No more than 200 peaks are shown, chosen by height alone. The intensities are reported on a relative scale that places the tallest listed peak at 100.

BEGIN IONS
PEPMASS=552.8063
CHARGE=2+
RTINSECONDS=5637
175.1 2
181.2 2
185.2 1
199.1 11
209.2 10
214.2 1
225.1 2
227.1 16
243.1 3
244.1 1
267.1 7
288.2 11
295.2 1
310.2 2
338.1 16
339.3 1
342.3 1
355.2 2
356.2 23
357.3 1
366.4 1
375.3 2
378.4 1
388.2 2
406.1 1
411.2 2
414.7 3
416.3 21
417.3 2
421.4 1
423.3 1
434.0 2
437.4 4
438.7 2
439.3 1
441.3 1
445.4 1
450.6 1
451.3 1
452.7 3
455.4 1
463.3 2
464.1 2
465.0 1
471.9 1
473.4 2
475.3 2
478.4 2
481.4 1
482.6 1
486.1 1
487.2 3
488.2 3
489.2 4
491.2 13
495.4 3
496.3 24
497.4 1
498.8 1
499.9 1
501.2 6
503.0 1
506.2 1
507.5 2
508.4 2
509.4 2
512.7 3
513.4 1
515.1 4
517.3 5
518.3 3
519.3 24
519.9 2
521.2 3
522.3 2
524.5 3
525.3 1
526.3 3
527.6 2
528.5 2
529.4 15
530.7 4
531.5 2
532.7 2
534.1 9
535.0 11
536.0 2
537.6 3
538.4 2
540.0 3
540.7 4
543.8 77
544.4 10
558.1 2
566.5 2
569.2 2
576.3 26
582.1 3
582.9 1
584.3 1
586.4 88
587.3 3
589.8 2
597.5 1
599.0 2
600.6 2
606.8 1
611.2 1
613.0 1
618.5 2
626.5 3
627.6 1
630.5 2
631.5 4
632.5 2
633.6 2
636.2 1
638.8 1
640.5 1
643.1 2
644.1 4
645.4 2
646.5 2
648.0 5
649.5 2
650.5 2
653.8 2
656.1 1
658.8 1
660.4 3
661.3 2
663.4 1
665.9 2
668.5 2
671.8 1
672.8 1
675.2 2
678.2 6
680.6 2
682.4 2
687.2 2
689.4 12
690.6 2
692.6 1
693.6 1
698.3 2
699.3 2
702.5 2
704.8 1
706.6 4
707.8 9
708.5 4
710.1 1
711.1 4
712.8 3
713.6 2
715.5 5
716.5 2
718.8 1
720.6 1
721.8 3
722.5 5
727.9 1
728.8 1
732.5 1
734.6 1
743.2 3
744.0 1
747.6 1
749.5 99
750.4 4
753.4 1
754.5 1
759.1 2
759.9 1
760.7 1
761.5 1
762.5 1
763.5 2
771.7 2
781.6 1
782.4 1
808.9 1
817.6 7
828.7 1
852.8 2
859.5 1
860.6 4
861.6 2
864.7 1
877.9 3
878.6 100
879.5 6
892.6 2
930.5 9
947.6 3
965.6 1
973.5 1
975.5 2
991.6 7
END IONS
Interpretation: no reliable match
Precursor neutral mass: 1103.598 Da

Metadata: The material is from Staphylococcus aureus subsp. aureus str. Newman. The digesting enzyme was trypsin. Fragmentation = CID. Fragment masses are of low resolution, good to about 0.5 m/z.